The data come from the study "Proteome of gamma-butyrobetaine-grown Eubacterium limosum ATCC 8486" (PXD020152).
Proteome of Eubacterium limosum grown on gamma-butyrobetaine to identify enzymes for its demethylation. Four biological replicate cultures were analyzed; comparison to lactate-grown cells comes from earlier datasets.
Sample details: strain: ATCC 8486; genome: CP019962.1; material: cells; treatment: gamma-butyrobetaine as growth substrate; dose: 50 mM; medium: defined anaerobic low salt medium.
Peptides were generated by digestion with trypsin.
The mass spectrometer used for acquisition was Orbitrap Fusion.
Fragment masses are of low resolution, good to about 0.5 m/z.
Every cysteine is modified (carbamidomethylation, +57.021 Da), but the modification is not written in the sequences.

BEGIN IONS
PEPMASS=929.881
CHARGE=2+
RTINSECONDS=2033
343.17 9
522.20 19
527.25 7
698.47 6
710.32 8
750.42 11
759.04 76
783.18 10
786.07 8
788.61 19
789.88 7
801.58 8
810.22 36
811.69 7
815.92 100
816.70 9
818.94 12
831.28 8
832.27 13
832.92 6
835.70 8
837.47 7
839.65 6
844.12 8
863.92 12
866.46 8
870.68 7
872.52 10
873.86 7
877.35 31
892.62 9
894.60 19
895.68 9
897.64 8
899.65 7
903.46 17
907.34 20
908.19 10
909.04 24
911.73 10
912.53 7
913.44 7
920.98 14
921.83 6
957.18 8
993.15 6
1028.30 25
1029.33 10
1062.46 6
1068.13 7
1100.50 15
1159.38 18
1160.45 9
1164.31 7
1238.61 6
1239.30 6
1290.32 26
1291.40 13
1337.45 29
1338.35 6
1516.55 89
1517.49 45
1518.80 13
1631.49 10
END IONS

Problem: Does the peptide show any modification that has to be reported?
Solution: No modifications to list.

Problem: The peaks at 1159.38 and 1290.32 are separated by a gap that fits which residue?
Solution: Between the peaks lies a gap of 130.94, matching methionine (M), for which the residue mass is 131.04.

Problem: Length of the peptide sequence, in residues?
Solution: Residues: 15.

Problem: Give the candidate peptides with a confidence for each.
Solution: DINPEMMDEYVMEDK
Confidence: confident, 99%

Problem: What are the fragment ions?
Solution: b3 (343.17), y4 (522.20), y11^2+ (710.32), y12^2+ (759.04), y13^2+ (815.92), b7 (831.28), y14^2+ (872.52), parent-H2O^2+ (920.98), y8 (1028.30), y8 M+1 (1029.33), y9 (1159.38), y9 M+1 (1160.45), y10 (1290.32), y10 M+1 (1291.40), b11 (1337.45), b11 M+1 (1338.35), y12 (1516.55), y12 M+1 (1517.49)

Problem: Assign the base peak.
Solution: m/z 815.92 = y13^2+; the last 13 residues (NPEMMDEYVMEDK), charge 2+.